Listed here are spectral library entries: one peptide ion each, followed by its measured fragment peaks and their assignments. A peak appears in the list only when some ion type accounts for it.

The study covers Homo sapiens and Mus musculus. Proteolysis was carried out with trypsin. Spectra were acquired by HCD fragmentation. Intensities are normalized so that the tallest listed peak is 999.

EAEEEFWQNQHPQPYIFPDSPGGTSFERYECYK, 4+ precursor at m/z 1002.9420
110.071 138 imm. H
120.081 368 imm. F
129.102 245 y1-H2O
130.087 102 y1-NH3
136.075 117 imm. Y
147.113 180 y1
155.081 172 PG internal
159.092 162 imm. W
173.092 251 a2
183.076 298 b2-H2O
201.086 395 b2
213.087 140 PD internal
241.081 316 EE-H2O internal
259.092 540 EE internal
261.124 122 PY internal
312.120 307 b3-H2O
330.129 248 b3
370.125 220 EEE-H2O internal
374.205 127 PYI internal
388.137 201 EEE internal
413.181 109 y3
441.163 226 b4-H2O
459.173 123 b4
570.203 277 b5-H2O
588.217 122 b5
768.839 420 y13^2
812.358 953 y14^2
861.387 146 y6
906.744 125 y23^3
909.388 142 y16-H2O^2
918.397 999 y16^2
987.457 424 y25^3
991.935 710 y17^2
1030.139 334 y26^3
1048.480 206 y18^2
1092.162 814 y27^3
1141.182 520 y28^3
1178.542 631 y20^2
1184.195 362 y29^3
1224.543 122 y9
1227.208 149 y30^3
1291.092 623 y22^2
1359.626 104 y23^2
1439.653 204 y12
1536.668 308 y13
1623.705 148 y14
1835.788 442 y16
How sure: firm, 99%